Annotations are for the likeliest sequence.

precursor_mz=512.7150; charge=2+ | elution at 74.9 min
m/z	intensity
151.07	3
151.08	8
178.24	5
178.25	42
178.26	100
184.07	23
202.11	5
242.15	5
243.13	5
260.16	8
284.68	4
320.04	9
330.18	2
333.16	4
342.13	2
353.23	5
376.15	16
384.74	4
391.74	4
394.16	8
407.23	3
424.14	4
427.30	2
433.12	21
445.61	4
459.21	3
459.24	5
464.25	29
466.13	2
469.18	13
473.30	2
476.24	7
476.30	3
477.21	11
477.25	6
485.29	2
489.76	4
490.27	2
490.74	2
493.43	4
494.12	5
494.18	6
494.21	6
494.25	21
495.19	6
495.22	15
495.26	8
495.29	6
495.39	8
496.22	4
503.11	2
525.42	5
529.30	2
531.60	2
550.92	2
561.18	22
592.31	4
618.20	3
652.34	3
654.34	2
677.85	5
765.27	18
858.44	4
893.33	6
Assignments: 242.15 is y2-H2O | 243.13 is y2-NH3 | 260.16 is y2 | 407.23 is y3 | 464.25 is y4 | 561.18 is b5 | 618.20 is b6 | 765.27 is b7 | 893.33 is b8
Best match: CQCEPGFQL, probability 0.98
Formula: C43H65N11O14S2
Bond coverage: 4 of 8
Protein's organism: Homo sapiens
Precursor neutral mass: 1023.415 Da
Order not shown by the fragments: C1-P5

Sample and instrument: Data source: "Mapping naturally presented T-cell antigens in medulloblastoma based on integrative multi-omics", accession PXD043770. Organism of origin: Homo sapiens. Sample details: material: brain tumor tissue; clinical group: medulloblastoma; extract: HLA class I immunoprecipitation (W6/32). Digestion protocol: none (no protease). Spectra were acquired by CID fragmentation; the instrument was Orbitrap Fusion Lumos.